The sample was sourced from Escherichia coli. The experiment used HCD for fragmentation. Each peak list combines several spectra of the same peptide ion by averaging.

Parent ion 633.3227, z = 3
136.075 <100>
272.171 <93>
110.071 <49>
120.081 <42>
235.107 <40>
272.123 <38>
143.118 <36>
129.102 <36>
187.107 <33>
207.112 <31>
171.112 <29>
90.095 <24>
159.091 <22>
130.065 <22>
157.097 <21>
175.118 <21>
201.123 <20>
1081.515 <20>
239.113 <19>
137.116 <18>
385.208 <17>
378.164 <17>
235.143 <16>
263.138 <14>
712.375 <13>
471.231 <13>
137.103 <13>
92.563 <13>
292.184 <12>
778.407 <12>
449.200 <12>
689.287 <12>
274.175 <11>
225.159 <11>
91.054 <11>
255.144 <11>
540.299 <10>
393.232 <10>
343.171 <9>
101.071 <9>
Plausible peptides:
#1 LGVDVYAVSTDTHFTHK[+8.0142] [good]
Modifications: a heavy SILAC label on K17
Protein: Alkyl hydroperoxide reductase C (ahpC, P0AE08)
Protein positions: 64-80
Protein's organism: Escherichia coli
Residues the ladder does not order: L1-G2, V3-D4, V5-V8, S9-D11, T12-H13, H16-K17
Assignments: [(292.18, "y2"), (393.23, "y3"), (540.30, "y4"), (778.41, "y6"), (1081.52, "y9"), (171.11, "b2"), (385.21, "b4"), (137.12, "y1-H2O"), (274.18, "y2-H2O"), (143.12, "a2"), (272.12, "internal GVD"), (378.16, "internal DVY"), (449.20, "internal DVYA"), (110.07, "Imm-H"), (120.08, "Imm-F"), (136.08, "Imm-Y")]